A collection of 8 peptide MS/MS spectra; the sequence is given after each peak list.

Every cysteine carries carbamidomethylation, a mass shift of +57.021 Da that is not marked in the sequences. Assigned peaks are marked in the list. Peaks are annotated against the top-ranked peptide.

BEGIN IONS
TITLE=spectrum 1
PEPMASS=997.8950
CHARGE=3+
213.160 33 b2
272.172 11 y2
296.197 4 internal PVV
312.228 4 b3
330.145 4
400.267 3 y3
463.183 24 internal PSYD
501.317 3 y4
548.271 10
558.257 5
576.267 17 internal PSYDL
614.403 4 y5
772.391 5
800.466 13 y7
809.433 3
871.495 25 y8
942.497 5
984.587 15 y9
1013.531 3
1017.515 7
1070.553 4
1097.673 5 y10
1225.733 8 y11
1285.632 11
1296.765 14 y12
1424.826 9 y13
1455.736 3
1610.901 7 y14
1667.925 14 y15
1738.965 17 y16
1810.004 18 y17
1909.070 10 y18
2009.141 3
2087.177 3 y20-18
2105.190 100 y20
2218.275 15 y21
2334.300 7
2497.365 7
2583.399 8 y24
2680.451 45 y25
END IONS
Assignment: VLVPSYDLPVVAAGWQAQLIAGELTKPR (prob. 99%)
Chemical formula: C139H223N35O38 | Bond coverage: 21 of 27 | Observed mass: 2990.663 Da | Stretches of unproven order: V1-L2, S5-D7, P9-V10, G22-E23, P27-R28

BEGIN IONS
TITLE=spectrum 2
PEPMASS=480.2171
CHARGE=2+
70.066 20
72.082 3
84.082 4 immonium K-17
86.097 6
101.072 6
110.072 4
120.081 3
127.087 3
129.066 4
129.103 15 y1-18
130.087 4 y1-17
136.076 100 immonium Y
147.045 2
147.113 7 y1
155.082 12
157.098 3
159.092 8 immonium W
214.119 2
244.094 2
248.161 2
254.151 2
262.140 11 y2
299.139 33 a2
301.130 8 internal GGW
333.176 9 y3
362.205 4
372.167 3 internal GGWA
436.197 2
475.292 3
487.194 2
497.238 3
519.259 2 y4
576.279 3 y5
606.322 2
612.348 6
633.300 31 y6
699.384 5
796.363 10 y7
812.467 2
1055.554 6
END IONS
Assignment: YYGGWADK (prob. 99%)
Chemical formula: C46H58N10O13 | Bond coverage: 7 of 7 | Observed mass: 958.420 Da | Stretches of unproven order: none

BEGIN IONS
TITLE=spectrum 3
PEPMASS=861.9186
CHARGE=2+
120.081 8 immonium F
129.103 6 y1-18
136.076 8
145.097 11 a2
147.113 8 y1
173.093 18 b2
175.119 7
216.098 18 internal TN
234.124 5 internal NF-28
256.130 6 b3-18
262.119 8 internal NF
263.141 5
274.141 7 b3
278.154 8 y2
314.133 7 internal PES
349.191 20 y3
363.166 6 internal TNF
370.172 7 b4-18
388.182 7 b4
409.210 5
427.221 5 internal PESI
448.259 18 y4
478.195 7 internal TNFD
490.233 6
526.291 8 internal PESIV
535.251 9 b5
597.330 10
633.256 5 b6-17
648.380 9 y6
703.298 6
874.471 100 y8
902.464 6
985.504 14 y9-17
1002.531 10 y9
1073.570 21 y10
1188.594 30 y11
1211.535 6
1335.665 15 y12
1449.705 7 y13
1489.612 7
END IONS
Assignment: TATNFDAQPESIVAMK (prob. 99%)
Chemical formula: C74H119N19O26S | Bond coverage: 12 of 15 | Observed mass: 1721.823 Da | Stretches of unproven order: T1-A2, P9-E10, S11-I12

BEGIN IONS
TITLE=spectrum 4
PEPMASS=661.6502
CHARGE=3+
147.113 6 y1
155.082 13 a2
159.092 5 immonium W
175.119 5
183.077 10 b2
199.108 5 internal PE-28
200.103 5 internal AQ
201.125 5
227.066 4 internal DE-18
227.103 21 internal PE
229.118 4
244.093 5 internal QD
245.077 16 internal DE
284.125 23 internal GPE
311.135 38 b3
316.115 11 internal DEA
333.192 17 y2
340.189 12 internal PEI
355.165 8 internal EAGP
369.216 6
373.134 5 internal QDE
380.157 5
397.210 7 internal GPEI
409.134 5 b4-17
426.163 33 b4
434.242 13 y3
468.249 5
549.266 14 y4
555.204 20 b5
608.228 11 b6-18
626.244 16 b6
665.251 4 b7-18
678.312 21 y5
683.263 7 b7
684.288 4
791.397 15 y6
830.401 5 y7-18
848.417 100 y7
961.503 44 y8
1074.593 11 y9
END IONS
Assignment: (-17.03)-QAQDEAGPEILGLEDTWK (prob. 99%)
Chemical formula: C87H131N21O32 | Bond coverage: 15 of 17 | Observed mass: 1981.929 Da | Stretches of unproven order: Q1-A2, P8-E9

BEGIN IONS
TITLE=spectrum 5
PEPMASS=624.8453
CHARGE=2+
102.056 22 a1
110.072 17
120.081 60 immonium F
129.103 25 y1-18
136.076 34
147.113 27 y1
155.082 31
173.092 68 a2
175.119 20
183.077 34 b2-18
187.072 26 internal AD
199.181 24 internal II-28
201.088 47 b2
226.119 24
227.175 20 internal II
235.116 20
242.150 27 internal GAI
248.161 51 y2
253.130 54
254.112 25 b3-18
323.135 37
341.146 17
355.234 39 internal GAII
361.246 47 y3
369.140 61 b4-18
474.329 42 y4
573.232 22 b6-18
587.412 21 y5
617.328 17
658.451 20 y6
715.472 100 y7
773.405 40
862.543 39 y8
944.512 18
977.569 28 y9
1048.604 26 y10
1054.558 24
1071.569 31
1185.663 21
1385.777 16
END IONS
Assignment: EAADFGAIIITK (prob. 99%)
Chemical formula: C57H93N13O18 | Bond coverage: 10 of 11 | Observed mass: 1247.676 Da | Stretches of unproven order: E1-A2

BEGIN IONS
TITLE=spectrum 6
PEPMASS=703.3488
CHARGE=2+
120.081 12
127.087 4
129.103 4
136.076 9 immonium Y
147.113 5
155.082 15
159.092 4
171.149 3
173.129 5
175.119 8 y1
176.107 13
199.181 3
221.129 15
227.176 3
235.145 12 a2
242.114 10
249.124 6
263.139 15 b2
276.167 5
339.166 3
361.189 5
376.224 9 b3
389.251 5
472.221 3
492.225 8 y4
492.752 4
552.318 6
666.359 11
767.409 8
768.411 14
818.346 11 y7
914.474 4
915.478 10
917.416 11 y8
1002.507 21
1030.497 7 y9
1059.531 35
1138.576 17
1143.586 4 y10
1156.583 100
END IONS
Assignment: YVLLVNPDGMER (prob. 90%)
Chemical formula: C62H100N16O19S | Bond coverage: 6 of 11 | Observed mass: 1404.683 Da | Stretches of unproven order: Y1-V2, N6-D8, G9-E11

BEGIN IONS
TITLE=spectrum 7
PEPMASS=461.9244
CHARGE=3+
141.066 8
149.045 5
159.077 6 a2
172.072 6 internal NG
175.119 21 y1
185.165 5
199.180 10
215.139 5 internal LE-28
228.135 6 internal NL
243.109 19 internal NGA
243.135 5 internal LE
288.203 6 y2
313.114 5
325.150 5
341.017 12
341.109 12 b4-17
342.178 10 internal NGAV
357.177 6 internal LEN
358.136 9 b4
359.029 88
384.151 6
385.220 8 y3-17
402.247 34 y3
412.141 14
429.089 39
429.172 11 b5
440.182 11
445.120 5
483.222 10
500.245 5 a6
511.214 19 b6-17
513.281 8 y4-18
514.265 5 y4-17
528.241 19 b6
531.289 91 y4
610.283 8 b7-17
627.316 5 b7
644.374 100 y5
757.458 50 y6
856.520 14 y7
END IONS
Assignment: ADNGAVVLLENLR (prob. 99%)
Chemical formula: C59H102N18O20 | Bond coverage: 9 of 12 | Observed mass: 1382.751 Da | Stretches of unproven order: A1-G4

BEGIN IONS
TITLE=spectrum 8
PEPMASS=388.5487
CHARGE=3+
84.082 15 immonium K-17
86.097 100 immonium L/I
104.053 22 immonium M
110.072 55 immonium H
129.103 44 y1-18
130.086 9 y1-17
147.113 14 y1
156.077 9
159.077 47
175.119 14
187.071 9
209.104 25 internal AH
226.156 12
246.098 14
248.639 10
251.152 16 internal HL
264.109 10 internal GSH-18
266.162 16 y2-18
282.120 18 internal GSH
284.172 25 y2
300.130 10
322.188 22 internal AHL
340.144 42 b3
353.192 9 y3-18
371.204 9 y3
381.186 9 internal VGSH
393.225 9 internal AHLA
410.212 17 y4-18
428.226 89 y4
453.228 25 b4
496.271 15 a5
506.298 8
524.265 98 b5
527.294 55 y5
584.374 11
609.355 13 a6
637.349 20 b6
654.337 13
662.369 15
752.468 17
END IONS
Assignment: MAHLAIVGSHK (prob. 99%)
Chemical formula: C51H86N16O13S | Bond coverage: 8 of 10 | Observed mass: 1162.624 Da | Stretches of unproven order: M1-H3

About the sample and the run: Origin (species): Sordaria macrospora. Digested with trypsin. The data come from Q Exactive HF. The software merged each recognised isotope cluster into one peak at charge 1.